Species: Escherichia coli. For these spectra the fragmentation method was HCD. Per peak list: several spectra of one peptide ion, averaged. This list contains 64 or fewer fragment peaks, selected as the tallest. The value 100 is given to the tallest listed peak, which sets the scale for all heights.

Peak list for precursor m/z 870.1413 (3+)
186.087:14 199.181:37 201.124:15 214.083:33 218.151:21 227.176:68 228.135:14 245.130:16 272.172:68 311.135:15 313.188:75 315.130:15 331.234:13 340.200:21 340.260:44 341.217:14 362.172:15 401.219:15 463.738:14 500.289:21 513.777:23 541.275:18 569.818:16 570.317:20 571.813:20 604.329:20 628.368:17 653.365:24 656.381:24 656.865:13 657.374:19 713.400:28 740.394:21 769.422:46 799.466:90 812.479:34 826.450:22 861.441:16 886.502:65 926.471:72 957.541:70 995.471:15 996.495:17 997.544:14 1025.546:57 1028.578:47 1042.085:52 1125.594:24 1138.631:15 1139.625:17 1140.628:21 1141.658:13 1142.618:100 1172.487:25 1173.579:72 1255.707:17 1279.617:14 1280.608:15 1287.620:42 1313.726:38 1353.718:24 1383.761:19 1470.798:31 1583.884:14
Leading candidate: [+27.9949]-GQPSKPFVGVLSAGINAASPNKELAK, probability 50% or GQPS[+27.9949]KPFVGVLSAGINAASPNKELAK, probability 50%
Same sequence; the site is what is uncertain.
Protein's organism: Escherichia coli
Fragment annotation, assuming the first:
186.087 a2
201.124 y2-NH3
214.083 b2
218.151 y2
228.135 int. IN
245.130 int. PF
311.135 b3
313.188 int. PSK
331.234 y3
340.200 int. PNK
401.219 int. PFVG
463.738 b9++
500.289 int. PFVGV
569.818 b11++
570.317 b11++ iso1
571.813 y11++
604.329 b12-H2O++
653.365 int. PNKELA
656.381 int. PSKPFV
656.865 y13++
657.374 y13++ iso1
799.466 y7
826.450 b17++
886.502 y8
926.471 b9
957.541 y9
997.544 a10
1025.546 b10
1028.578 y10
1042.085 y21++
1125.594 y11-NH3
1138.631 b11
1139.625 b11 iso1
1140.628 b11 iso2
1142.618 y11
1255.707 y12
1353.718 b14
1383.761 y14
1470.798 y15
1583.884 y16